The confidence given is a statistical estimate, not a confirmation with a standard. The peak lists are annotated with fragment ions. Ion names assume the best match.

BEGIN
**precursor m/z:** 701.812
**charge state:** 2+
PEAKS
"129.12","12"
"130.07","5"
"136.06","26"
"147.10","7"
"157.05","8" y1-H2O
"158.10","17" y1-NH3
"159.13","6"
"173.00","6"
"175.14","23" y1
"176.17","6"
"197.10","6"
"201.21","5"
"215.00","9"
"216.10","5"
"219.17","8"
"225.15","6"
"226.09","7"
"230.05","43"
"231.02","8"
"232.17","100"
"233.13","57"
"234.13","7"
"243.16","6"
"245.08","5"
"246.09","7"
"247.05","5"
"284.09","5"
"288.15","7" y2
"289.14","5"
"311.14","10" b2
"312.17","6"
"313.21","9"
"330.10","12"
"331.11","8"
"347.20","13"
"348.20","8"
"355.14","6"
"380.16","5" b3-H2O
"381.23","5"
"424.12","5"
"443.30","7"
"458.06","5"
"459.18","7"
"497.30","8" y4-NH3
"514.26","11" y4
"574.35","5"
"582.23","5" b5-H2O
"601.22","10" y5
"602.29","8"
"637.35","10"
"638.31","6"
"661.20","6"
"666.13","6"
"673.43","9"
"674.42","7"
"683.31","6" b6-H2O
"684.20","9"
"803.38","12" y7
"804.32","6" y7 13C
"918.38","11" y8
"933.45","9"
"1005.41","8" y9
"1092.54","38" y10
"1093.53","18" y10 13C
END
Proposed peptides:
* YM(+15.99)SSDTTSPELR (prob. 99%)
Mods: oxidation on M2
Molecular formula: C57H91N15O24S
Monoisotopic mass: 1401.6082 Da
Intensity explained: 28%
Bonds covered: 8 of 11
Source protein: Paired amphipathic helix protein Sin3a (Sin3a, Q60520)
Stretches of unproven order: Y1-M2, P9-E10

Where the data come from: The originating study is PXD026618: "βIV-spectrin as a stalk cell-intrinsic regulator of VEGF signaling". Material from Mus musculus was analysed. Conditions of this sample: material: endothelial cells. Source instrument: Orbitrap Fusion Lumos. Fragments were measured at unit resolution, so match them within 0.5 m/z.